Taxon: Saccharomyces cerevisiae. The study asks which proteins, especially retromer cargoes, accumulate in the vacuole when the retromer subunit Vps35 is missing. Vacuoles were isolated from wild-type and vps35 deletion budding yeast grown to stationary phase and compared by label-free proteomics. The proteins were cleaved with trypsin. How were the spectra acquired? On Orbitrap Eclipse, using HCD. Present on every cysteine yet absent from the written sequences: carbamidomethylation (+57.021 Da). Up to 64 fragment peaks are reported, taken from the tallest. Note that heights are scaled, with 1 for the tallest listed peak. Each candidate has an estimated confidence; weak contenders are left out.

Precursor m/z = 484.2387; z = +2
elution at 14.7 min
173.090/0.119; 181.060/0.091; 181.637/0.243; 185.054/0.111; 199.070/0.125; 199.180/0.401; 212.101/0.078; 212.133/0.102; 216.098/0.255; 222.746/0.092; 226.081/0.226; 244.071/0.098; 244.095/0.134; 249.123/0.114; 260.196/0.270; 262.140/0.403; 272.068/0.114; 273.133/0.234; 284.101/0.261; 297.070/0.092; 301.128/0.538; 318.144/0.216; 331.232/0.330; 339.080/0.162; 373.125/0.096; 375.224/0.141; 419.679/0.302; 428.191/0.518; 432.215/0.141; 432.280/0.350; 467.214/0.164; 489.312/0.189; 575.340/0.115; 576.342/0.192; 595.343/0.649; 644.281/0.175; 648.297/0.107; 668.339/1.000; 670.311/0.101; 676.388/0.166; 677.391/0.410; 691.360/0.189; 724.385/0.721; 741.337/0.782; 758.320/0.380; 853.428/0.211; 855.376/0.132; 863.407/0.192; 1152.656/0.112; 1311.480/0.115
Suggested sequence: NEEYTALK
ID confidence: firm, 99%
Elemental formula: C42H66N10O16 | Theoretical neutral mass: 966.4658 Da | Cleavages seen: 6 of 7 | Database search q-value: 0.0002 | Protein's organism: Saccharomyces cerevisiae | Neutral mass: 966.463 Da | Order not shown by the fragments: L7-K8
Annotation: {"a2": 216.098, "b2-H2O": 226.081, "b2": 244.095, "y2": 260.196, "y3": 331.232, "y4": 432.280, "y5": 595.343, "y6": 724.385, "y7": 853.428}